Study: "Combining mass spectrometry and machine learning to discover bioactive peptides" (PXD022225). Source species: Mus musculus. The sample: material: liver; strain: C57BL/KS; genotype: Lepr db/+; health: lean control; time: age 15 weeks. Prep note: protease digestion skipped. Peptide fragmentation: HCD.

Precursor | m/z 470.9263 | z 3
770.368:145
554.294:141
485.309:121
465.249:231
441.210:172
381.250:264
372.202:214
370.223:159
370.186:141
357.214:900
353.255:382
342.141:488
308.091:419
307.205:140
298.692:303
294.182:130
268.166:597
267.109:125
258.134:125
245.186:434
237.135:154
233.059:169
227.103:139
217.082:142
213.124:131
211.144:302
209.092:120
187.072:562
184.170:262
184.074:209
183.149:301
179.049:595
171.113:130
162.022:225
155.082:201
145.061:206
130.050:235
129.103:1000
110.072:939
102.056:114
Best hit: KDIKGVSEIVHEG
Assignment confidence: firm, 99%
Other contenders: nothing close
Mods: none | Calculated monoisotopic mass: 1409.7514 Da | Intensity explained: 34% | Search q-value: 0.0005 | Protein match: Fatty acid-binding protein, liver (Fabp1, P12710) | Protein positions: 33-45
Fragment matches: y3 at 342.141; y4 at 441.210; y5 at 554.294; y7 at 770.368; b3 at 357.214; b4 at 485.309; y2-H2O at 187.072; b2-NH3 at 227.103; p-NH3^3 at 465.249; immonium E at 102.056; immonium H at 110.072